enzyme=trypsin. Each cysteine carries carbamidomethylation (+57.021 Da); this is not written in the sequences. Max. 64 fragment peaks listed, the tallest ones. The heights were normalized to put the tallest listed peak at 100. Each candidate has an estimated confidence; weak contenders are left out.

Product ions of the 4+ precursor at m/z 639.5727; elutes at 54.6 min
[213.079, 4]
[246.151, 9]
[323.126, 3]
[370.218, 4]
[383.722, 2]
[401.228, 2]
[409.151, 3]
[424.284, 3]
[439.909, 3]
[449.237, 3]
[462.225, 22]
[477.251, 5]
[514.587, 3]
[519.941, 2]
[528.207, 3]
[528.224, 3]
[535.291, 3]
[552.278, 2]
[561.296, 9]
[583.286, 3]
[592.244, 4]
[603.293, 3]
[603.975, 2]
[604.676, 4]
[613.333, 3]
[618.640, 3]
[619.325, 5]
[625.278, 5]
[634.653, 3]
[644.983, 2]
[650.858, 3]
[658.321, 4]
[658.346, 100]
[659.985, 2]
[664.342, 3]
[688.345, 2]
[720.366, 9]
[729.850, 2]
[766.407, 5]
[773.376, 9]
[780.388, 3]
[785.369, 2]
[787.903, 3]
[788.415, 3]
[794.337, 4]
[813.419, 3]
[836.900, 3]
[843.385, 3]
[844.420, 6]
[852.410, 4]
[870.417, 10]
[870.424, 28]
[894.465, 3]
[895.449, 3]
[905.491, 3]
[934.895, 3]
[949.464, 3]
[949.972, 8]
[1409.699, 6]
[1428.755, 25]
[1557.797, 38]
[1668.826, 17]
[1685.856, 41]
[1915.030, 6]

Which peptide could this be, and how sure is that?
FKFETLQLHVGQEQPDPVTDAR
Confidence: 99%

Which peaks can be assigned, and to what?
| m/z | ion |
|---|---|
| 658.346 | y6 |
| 1685.856 | b14 |
| 1557.797 | b13 |
| 870.424 | y8 |
| 1428.755 | b12 |
| 462.225 | y4 |
| 1668.826 | b14-NH3 |
| 561.296 | y5 |
| 773.376 | y7 |
| 246.151 | y2 |
| 625.278 | internal-PDPVTD |
| 766.407 | b6 |
| 852.410 | y8-H2O |
| 895.449 | y16 2+ |
| 613.333 | b10-H2O 2+ |
| 949.464 | b16 2+ |
| 894.465 | b7 |
| 650.858 | b11 2+ |
| 519.941 | b13 3+ |
| 552.278 | b4 |